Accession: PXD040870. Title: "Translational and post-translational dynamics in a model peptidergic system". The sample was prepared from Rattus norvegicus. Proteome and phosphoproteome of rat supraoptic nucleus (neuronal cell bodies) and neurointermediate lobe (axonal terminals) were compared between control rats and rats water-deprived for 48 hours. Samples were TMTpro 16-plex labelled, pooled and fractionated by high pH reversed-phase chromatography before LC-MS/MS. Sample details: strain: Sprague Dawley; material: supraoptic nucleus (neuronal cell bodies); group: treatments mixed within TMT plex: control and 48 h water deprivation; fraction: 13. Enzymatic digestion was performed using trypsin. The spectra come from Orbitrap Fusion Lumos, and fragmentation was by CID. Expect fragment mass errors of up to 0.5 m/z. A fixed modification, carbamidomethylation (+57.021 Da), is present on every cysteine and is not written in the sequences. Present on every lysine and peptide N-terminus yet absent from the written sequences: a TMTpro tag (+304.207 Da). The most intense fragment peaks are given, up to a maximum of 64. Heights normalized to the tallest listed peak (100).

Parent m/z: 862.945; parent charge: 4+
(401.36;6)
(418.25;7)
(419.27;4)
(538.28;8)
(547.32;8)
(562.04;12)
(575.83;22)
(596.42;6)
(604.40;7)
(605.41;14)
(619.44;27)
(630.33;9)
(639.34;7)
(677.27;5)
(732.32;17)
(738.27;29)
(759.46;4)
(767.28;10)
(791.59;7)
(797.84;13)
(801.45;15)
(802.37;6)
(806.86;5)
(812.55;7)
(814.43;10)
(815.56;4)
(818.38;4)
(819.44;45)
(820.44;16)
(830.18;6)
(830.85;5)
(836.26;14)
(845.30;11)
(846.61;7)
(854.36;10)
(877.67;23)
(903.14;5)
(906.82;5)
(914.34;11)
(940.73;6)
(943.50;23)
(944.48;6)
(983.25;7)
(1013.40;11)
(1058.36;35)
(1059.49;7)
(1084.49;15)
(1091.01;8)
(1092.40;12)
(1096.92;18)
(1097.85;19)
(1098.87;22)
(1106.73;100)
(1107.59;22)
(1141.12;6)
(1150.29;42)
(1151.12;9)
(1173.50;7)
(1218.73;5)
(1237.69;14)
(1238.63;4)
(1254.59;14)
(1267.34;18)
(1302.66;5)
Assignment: LEGQSPPHSPPKGPEEDDEAIQAQQR, probability 0.99
Monoisotopic mass: 3447.7516 Da; Matched intensity: 66%; Backbone bonds with an ion: 16 of 25; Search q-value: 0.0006; Precursor neutral mass: 3447.751 Da; Residues the ladder does not order: P10-E15, A20-I21, Q22-Q25
Fragment ions: 630.33 (y5) | 814.43 (y7 +AI) | 943.50 (y8 +E) | 1173.50 (y10 +DD) | 1302.66 (y11 +E) | 1106.73 (y17++) | 738.27 (y17+++) | 1150.29 (y18++ +S) | 767.28 (y18+++) | 1218.73 (y19++ +H) | 1267.34 (y20++ +P) | 845.30 (y20+++) | 877.67 (y21+++ +P) | 418.25 (b1 +L) | 547.32 (b2 +E) | 604.40 (b3 +G) | 732.32 (b4 +Q) | 819.44 (b5 +S) | 1013.40 (b7 +PP) | 575.83 (b8++ +H) | 1237.69 (b9 +S) | 619.44 (b9++) | 797.84 (b17+++) | 836.26 (b18+++ +D) | 1092.40 (b25+++) | 1141.12 (y18-H2O++) | 801.45 (b5-H2O) | 1058.36 (y9 or y16++) | 815.56 (y7 M+1) | 820.44 (b5 M+1) | 944.48 (y8 M+1) | 1238.63 (b9 M+1)